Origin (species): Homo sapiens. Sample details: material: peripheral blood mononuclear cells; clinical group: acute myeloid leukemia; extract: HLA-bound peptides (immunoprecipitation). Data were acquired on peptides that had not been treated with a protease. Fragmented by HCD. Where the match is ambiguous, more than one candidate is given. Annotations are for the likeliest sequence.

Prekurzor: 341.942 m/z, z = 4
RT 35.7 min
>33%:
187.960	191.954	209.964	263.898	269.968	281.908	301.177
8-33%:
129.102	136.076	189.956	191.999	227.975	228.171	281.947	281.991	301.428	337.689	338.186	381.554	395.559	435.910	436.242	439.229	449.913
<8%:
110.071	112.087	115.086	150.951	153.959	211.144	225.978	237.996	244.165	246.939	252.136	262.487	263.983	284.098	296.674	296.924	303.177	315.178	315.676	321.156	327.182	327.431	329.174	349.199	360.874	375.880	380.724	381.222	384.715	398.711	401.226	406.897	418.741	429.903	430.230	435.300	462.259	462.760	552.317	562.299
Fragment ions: 338.19 (y2), 439.23 (y3), 552.32 (y4), 418.74 (y6++), 462.26 (y7++), 329.17 (b5++), 321.16 (y2-NH3), 398.71 (b6-NH3++), 337.69 (prec-NH3++++), 112.09 (imm(R-NH3)), 136.08 (imm(Y)), 462.76 (y7++ iso1)
Peptide call: [+42.0106]-SRRSQRLTRY (90%)
Formula: C56H97N23O17
Theoretical neutral mass: 1363.7433 Da
Intensity explained: 11%
Cleavages seen: 6 of 9
Protein: SUN domain-containing protein 2 (SUN2, Q9UH99)
Position in protein: 2-11
Precursor neutral mass: 1363.739 Da
Residues the ladder does not order: S1-R3, R9-Y10